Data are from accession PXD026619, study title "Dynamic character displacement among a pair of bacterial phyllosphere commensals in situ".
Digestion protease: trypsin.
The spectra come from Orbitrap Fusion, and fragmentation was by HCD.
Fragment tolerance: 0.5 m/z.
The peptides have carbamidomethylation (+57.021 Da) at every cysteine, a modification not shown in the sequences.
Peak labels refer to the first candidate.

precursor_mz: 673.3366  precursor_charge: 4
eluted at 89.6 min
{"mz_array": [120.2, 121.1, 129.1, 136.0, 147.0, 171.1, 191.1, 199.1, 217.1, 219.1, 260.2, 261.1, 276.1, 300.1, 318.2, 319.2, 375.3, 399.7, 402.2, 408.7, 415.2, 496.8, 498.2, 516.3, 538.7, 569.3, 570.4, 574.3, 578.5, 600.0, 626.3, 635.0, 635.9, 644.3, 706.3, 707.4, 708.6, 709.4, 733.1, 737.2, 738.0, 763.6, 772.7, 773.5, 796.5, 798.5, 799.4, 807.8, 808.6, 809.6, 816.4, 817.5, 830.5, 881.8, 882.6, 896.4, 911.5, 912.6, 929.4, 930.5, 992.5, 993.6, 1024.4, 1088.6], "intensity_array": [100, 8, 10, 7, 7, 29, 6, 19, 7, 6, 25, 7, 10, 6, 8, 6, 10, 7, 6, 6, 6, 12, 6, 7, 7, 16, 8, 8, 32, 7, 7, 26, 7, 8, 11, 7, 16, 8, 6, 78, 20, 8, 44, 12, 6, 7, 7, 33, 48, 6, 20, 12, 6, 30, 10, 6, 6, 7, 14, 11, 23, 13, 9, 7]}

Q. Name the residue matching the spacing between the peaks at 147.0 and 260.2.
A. The match is leucine or isoleucine (L/I): gap 113.2, residue mass 113.1.

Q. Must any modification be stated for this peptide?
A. No, there is none to report.

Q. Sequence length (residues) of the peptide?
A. Residue count: 26.

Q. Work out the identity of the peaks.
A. 147.0: y(1), 260.2: y(2), 375.3: y(3), 569.3: y(5), 706.3: y(6), 992.5: y(9), 496.8: y(9)^2, 578.5: y(10)^2, 635.0: y(11)^2, 708.6: y(12)^2, 737.2: y(13)^2, 807.8: y(15)^2, 881.8: y(16)^2, 1024.4: y(19)^2, 199.1: b(2), 415.2: b(4), 516.3: b(5), 644.3: b(7), 816.4: b(9), 929.4: b(10), 574.3: b(12)^2, 129.1: y(1)-H2O, 498.2: b(5)-H2O, 626.3: b(7)-H2O, 911.5: b(10)-H2O, 171.1: a(2), 772.7: y(14)^2 or b(23)^3, 120.2: imm F, 136.0: imm Y, 570.4: y(5) isotope, 817.5: b(9) isotope, 993.6: y(9) isotope

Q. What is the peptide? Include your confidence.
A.
- VVDTTGAGDLFAAGFLYGQTHGHDLK (99%)